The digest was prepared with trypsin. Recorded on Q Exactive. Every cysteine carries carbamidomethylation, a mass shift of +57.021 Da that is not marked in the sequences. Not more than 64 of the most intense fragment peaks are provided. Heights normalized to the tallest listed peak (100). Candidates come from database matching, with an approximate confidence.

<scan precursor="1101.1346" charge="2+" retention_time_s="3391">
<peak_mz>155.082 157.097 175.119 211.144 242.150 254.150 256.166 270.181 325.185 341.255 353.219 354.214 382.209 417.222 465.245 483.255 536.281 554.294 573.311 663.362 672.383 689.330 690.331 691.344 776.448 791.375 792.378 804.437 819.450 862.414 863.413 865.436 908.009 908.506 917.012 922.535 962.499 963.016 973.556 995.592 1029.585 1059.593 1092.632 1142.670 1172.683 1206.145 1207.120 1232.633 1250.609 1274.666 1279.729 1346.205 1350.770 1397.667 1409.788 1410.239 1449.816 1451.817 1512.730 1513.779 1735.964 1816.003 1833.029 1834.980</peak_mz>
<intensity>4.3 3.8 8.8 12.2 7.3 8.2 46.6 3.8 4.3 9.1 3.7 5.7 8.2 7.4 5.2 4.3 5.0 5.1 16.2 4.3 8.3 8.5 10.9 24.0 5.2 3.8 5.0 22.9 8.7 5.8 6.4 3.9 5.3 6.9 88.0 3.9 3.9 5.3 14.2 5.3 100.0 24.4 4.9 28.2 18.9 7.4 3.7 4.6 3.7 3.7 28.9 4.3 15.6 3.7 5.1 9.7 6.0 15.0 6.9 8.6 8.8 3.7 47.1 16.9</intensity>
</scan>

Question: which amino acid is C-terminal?
Arginine, i.e. R.

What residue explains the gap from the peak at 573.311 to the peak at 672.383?
The spacing of 99.072 matches valine (V), whose residue mass is 99.068.

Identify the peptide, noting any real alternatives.
VGVLPGGGLTAHLPLFVGVGNAR (prob. 99%)

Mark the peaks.
internal PG: 155.082
b2+: 157.097
y1+: 175.119
internal LP: 211.144
b3+: 256.166
internal GVL: 270.181
internal LPGG: 325.185
internal PGGGL: 382.209
y4+: 417.222
internal PGGGLT: 483.255
y6+: 573.311
y7+: 672.383
y8+: 819.450
y19-H2O++: 908.009
y19-NH3++: 908.506
y19++: 917.012
b11+: 922.535
y20++: 973.556
y10+: 1029.585
b12+: 1059.593
y11+: 1142.670
b13+: 1172.683
y12+: 1279.729
y13+: 1350.770
y14+: 1451.817
y18+: 1735.964
y19-NH3+: 1816.003
y19+: 1833.029

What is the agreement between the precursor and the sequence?
The calculated m/z is 1101.1313, so the error is +3.0 ppm.

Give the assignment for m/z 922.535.
m/z 922.535 represents b11+, namely the first 11 residues (VGVLPGGGLTA), charge 1+.

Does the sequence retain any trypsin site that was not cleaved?
Zero.